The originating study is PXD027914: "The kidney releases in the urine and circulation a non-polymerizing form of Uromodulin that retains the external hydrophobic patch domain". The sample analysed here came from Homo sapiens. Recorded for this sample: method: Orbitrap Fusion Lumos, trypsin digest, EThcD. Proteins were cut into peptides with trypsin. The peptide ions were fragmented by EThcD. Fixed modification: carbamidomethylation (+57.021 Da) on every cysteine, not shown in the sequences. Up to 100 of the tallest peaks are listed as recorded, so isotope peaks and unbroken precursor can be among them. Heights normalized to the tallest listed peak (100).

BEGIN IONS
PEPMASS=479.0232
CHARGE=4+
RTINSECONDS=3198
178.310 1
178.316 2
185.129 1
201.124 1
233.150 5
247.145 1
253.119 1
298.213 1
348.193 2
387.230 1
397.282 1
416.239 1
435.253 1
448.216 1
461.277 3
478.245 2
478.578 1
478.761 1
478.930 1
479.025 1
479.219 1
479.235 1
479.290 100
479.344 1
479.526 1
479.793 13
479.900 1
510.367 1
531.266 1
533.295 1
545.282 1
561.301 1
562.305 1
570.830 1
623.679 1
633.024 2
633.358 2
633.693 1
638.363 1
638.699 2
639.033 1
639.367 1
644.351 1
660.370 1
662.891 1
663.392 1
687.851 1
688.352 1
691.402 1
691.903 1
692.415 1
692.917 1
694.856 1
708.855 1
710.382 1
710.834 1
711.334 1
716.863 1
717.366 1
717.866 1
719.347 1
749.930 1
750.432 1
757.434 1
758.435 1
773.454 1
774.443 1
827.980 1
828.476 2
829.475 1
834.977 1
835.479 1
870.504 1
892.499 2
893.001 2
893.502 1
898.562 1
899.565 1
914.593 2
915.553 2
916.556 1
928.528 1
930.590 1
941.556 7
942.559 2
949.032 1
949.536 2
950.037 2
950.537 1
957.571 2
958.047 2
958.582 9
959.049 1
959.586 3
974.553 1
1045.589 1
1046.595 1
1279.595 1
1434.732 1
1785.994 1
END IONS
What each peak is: prec^3 13C (638.699), c17^2 13C (893.001), c17^2 (892.499), z5 (644.351), prec^3 13C2 (639.033), prec^3 (638.363), prec^4 (479.025), y5 (660.370), c16^2 (827.980), y14^2 13C (750.432), prec^3 13C3 (639.367), c17^2 13C2 (893.502), c5 (533.295), c14^2 (692.415), y14^2 (749.930), z10^2 (570.830), z13^2 (691.402), c8 (774.443), z3 (416.239), z16^2 13C (835.479), c14^2 13C (692.917), z16^2 (834.977), a2 (201.124), z13^2 13C (691.903), z12^2 (662.891), z7^2 (435.253), c11 (1045.589), z4 (531.266), z12^2 13C (663.392), z7+1 (870.504), c10 (974.553), c11 13C (1046.595)
Best candidate: IDSVTGAITVAKPLDREK
Reliability: very strong, 99%
Modifications: none
Molecular formula: C83H145N23O28
Precursor mass error: +0.4 ppm
Bonds covered: 12 of 17
Likely interfering peptide: IALVITDGR, 2+, precursor 479.29. Ions: b2 (185.129), b3 (298.213), b4 (397.282), y4 (448.216), b5 (510.367), y5 (561.301), y7 (773.454)